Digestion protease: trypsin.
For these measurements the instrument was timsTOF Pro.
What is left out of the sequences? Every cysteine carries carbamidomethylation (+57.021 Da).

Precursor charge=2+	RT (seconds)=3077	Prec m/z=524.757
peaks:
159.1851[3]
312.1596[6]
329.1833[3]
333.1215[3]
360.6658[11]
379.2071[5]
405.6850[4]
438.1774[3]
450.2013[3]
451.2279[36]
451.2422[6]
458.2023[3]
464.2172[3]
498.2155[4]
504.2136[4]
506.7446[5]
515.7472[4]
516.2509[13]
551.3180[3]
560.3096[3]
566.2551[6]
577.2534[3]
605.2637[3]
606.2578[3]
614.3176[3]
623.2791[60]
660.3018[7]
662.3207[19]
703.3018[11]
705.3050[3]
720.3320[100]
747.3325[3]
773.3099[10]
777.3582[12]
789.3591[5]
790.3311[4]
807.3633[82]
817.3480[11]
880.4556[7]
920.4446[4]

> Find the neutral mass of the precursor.
Neutral mass: 1047.499 Da; formula: (m/z − 1.00728) × 2.

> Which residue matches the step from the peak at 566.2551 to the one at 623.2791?
Subtraction gives 57.0240, which matches the residue mass of glycine (G) (57.0215).

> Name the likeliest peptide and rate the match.
QLSPGDFER
Probability: 99%
Next best: nothing close

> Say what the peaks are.
b3-NH3 312.16
b3 329.18
y6²⁺ 360.67
y3 451.23
precursor-H2O²⁺ 515.75
precursor-NH3²⁺ 516.25
y4 566.26
y5-H2O 605.26
y5-NH3 606.26
y5 623.28
y6-NH3 703.30
y6 720.33
y7-H2O 789.36
y7-NH3 790.33
y7 807.36
y8 920.44

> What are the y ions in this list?
y3, y4, y5, y6, y7 and y8.

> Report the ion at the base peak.
m/z 720.3320, ion y6, the last 6 residues (PGDFER), charge 1+.

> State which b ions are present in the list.
b3.